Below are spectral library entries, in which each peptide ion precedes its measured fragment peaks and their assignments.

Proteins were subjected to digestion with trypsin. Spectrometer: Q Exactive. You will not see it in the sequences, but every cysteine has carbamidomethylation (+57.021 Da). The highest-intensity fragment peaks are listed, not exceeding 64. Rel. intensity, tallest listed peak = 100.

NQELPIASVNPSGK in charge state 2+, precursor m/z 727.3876
102.06|2 (E immonium)
110.07|2
120.08|2
129.10|5 (y1-H2O+)
130.09|1 (y1-NH3+)
132.08|10
136.08|3
147.11|3 (y1+)
183.11|2
183.15|5 (int(LP-CO))
184.07|2
198.09|1
201.12|4
204.13|2 (y2+)
209.06|4
211.14|3 (int(LP))
226.08|17 (b2-NH3+)
233.13|2
243.11|40 (b2+)
255.15|3
258.11|2 (int(QE))
272.17|1
282.18|4 (int(PIA))
296.09|1
313.11|1
327.13|1
337.11|3
338.10|2
351.20|3
354.14|2 (b3-H2O+)
355.13|12 (b3-NH3+)
369.19|1
370.21|3 (y4-H2O+)
371.19|3 (y4-NH3+)
372.15|46 (b3+)
388.22|24 (y4+)
393.09|2
423.19|1
440.22|2
450.20|3
450.27|3
451.18|1
468.21|4 (b4-NH3+)
484.25|2 (y5-H2O+)
485.24|8 (b4+)
486.31|1
499.30|22
502.26|23 (y5+)
564.32|2
565.30|5
582.33|8 (int(PIASVN))
601.33|5 (y6+)
688.36|11 (y7+)
695.41|2
737.40|5
759.40|21 (y8+)
872.48|6 (y9+)
877.33|2
951.53|3 (y10-H2O+)
952.51|4 (b9+)
969.54|100 (y10+)
1073.53|1
1082.62|11 (y11+)
1211.67|6 (y12+)
Confidence: 99%

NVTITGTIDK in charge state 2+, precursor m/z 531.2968
107.05|2
112.09|2
127.09|16
129.10|8 (y1-H2O+)
130.09|5 (y1-NH3+)
136.08|13
141.10|26
143.12|4
147.11|8 (y1+)
158.09|7
159.08|5 (int(TG))
169.10|26
171.11|3
174.09|2
175.12|13
186.12|100 (a2+)
187.14|20 (int(TI-CO))
197.09|3 (b2-NH3+)
200.07|2
202.09|4
214.12|17 (b2+)
215.14|8 (int(TI))
219.11|13
242.11|8 (int(TGT-H2O))
247.11|3
254.15|2
256.13|5
260.13|8 (int(TGT))
262.14|22 (y2+)
283.11|11
286.14|2
289.08|2
297.16|7 (b3-H2O+)
311.10|2
315.17|4 (b3+)
321.16|5
325.15|2
327.20|3
338.18|19
346.10|2
355.20|9
373.21|3 (int(TITG))
375.23|10 (y3+)
438.23|6
456.24|6
467.23|10
476.27|3 (y4+)
487.25|3
488.23|4
533.29|11 (y5+)
551.32|2
580.31|2
616.33|3 (y6-H2O+)
634.34|36 (y6+)
637.33|33
729.42|2 (y7-H2O+)
747.42|9 (y7+)
752.36|22
830.47|2 (y8-H2O+)
848.47|31 (y8+)
915.42|4
925.41|17
957.52|2
1019.77|2
Confidence: 99%

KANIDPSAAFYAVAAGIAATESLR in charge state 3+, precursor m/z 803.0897
171.11|4 (int(AV))
171.52|3
175.12|7 (y1+)
186.09|14 (int(AN))
198.58|16
201.12|2 (int(SL))
242.15|2 (int(AVA))
256.13|2 (int(PSA))
269.00|3
271.18|3 (y2-NH3+)
302.92|3
316.15|3
334.14|3
358.21|3 (y3-NH3+)
375.24|10 (y3+)
382.18|3 (int(AFY))
385.92|18
427.27|3 (b4+)
434.73|5 (b9++)
442.19|3
504.28|4 (y4+)
508.26|5 (b10++)
542.30|9 (b5+)
543.02|2
572.27|3
578.11|3
599.35|10
605.33|11 (y5+)
637.30|3 (int(PSAAFY))
658.65|3
670.39|4
675.35|5
676.36|41 (y6+)
747.40|57 (y7+)
748.05|3
752.33|5
783.48|4
797.41|5 (b8+)
860.48|20 (y8+)
868.45|49 (b9+)
875.49|9
887.41|8
917.51|100 (y9+)
988.54|64 (y10+)
997.54|6
1015.52|81 (b10+)
1045.59|15
1059.58|54 (y11+)
1097.60|3
1114.58|3
1116.64|6
1121.52|3
1126.54|4
1158.65|14 (y12+)
1178.58|38 (b11+)
1187.67|18
1229.68|6 (y13+)
1249.62|80 (b12+)
1286.74|3
1287.76|4
1357.78|15
1520.84|5
1543.56|12
1543.81|14
Confidence: 90%

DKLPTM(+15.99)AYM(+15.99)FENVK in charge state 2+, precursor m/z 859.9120
120.08|4 (F immonium)
129.10|29 (y1-H2O+)
130.09|11 (y1-NH3+)
147.11|16 (y1+)
159.09|4
171.11|4
199.11|3
199.98|17
200.14|7
209.09|5
211.14|3
226.12|33 (b2-H2O+)
228.13|12
234.15|3
241.16|3
243.11|13
244.13|28 (b2+)
246.18|5 (y2+)
260.20|3
270.18|18
321.19|6
329.22|4 (a3+)
339.20|31 (b3-H2O+)
341.22|7
347.23|5
357.21|41 (b3+)
360.23|5 (y3+)
373.17|3
417.18|6 (int(PTM(+15.99)A))
418.27|4
424.26|6
429.19|19
432.26|4
442.27|3
495.30|13
513.30|5
519.32|10
580.24|4 (int(PTM(+15.99)AY))
615.26|3
618.34|12
632.40|6
636.33|13 (y5+)
706.35|3
719.37|12 (y6-CH4SO+)
734.38|4
782.10|3
783.38|5 (y6+)
827.91|5 (precursor-CH4SO++)
843.42|5
882.43|5 (y7-CH4SO+)
915.66|3
939.39|6
946.43|9 (y7+)
953.47|4 (y8-CH4SO+)
1017.47|19 (y8+)
1100.52|3 (y9-CH4SO+)
1152.50|5
1164.50|4 (y9+)
1201.55|7 (y10-CH4SO+)
1234.61|55
1281.58|7
1298.61|100 (y11-CH4SO+)
1362.61|51 (y11+)
1426.93|5
Confidence: 99%

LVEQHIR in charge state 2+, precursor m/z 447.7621
70.07|20
71.09|6
73.05|10
74.06|15
84.05|8 (E-H2O immonium)
84.08|66
86.10|74 (L/I immonium)
88.04|4
91.06|46
101.07|5 (Q immonium)
102.06|5 (E immonium)
105.07|7
110.07|34 (H immonium)
120.08|7
129.10|53
130.09|17
136.08|13
143.16|44
147.11|16
149.02|41
149.05|5
155.12|5
167.03|6
167.06|17
173.13|33
175.12|25 (y1+)
185.10|4
185.17|29 (a2+)
186.12|5
195.09|5
200.03|15
201.12|13
213.16|8 (b2+)
219.12|5
227.04|3
235.12|3
244.17|6
268.99|5
288.20|5 (y2+)
337.10|10
343.02|6
359.03|16
361.03|100
373.21|4
425.26|8 (y3+)
435.24|5
484.26|4
553.32|24 (y4+)
556.80|4
604.33|4
605.22|4
620.51|4
624.51|4
633.33|3
649.31|5
653.32|4
663.34|5
668.32|4
682.36|46 (y5+)
686.07|4
693.41|7
719.05|34
766.41|11
781.43|7 (y6+)
Confidence: 99%

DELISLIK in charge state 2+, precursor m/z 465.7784
101.11|4 (K immonium)
102.05|26 (E immonium)
110.07|4
120.08|16
124.24|3
129.10|20 (y1-H2O+)
130.09|19 (y1-NH3+)
136.08|8
139.05|4
147.11|36 (y1+)
157.06|4
157.13|16
173.13|9 (int(IS-CO))
175.12|6
181.06|49
197.13|4
199.07|22
199.18|20 (int(LI-CO))
200.05|3
201.12|22 (int(IS))
217.08|100 (a2+)
227.17|8 (int(LI))
245.08|70 (b2+)
260.20|31 (y2+)
272.17|4
296.19|33 (int(LIS-H2O))
314.21|35 (int(LIS))
399.29|6
409.28|19
427.29|7 (int(LISL))
442.31|5 (y4-H2O+)
442.37|8
460.31|41 (y4+)
573.40|25 (y5+)
686.48|27 (y6+)
Confidence: 99%